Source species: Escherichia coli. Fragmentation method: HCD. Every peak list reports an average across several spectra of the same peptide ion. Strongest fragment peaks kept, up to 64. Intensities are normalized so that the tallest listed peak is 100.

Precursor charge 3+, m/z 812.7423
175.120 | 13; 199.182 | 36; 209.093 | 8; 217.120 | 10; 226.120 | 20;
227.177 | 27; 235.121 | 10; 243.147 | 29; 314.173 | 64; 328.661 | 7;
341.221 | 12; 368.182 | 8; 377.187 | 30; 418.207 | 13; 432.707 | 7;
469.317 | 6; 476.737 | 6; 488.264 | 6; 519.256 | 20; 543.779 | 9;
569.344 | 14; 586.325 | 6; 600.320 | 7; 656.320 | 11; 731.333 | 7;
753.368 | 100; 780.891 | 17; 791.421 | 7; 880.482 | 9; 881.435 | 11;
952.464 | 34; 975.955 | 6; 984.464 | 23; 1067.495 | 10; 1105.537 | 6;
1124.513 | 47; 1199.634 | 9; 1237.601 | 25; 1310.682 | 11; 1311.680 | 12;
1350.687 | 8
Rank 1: ILNKPMNM[Oxidation]QLLGDAQPHTGGER
Match confidence: weak
Could also be: ILNKPM[Oxidation]NMQLLGDAQPHTGGER, weak
The fragments leave the site open.
Taxon: Escherichia coli
Ion assignments, assuming the first: y7 (753.368), y11 (1124.513), a2 (199.182), y9 (952.464), y7 2+ (377.187), int(NK) (243.147), b2 (227.177), y12 (1237.601), y18 2+ (984.464), int(QP) (226.120), y5 (519.256), y1 (175.120), y4 (418.207), b3 (341.221), y8 (881.435), y6 (656.320), int(PH) (235.121), y10 (1067.495), b9 2+ (543.779), b10 (1199.634), y7-H2O 2+ (368.182), y13 (1350.687), y6 2+ (328.661), b10 2+ (600.320), prec-CH4SO 3+ (791.421), int(PMNM[Oxidation]QL) (731.333), y8-NH3 2+ (432.707), y18-NH3 2+ (975.955), y20 2+ (1105.537), y9 2+ (476.737), b4 (469.317)